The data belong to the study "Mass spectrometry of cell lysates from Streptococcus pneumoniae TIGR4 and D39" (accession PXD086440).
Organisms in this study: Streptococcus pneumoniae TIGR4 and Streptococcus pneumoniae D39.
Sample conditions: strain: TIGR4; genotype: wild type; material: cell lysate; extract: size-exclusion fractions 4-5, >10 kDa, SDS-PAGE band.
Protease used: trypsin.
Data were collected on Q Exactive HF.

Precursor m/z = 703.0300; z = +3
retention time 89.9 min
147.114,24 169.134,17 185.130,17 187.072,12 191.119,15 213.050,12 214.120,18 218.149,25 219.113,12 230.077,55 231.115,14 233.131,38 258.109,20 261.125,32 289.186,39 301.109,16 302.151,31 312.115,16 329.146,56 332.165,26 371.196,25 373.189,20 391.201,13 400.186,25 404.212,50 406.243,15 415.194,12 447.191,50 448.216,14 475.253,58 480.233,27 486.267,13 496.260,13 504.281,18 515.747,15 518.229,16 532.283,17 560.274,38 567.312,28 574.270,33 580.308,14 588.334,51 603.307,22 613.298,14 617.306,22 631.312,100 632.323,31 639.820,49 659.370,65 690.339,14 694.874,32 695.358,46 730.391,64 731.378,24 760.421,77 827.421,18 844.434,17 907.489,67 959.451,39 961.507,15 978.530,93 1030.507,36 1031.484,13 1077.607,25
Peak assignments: 147.11 y1; 185.13 int. LA; 187.07 int. AD; 191.12 int. AF-CO; 214.12 int. VN; 218.15 y2; 219.11 int. AF; 230.08 int. ND; 233.13 a2; 258.11 int. ADA; 261.13 b2; 289.19 y3; 329.15 int. VND; 332.17 b3; 391.20 int. AFTA; 400.19 int. AVND; 404.21 y4; 447.19 b4; 475.25 y5; 532.28 a5; 560.27 b5; 567.31 b6-CH4SO; 588.33 y6; 613.30 b6-H2O; 631.31 b6; 632.32 y13 2+; 659.37 y7; 730.39 b7; 760.42 y8; 844.43 b8; 907.49 y9; 959.45 b9; 961.51 y10-NH3; 978.53 y10; 1030.51 b10; 1077.61 y11
Proposed sequence: M(+15.99)LADLAVNDAVAFTALADAAK
Conf.: 99%
PTMs: oxidation on M1
Chemical formula: C92H151N23O31S
Calculated mass: 2106.0667 Da
Error: +0.7 ppm
Explained intensity: 70%
Protein's organism: Streptococcus pneumoniae
Stretches of unproven order: M1-L2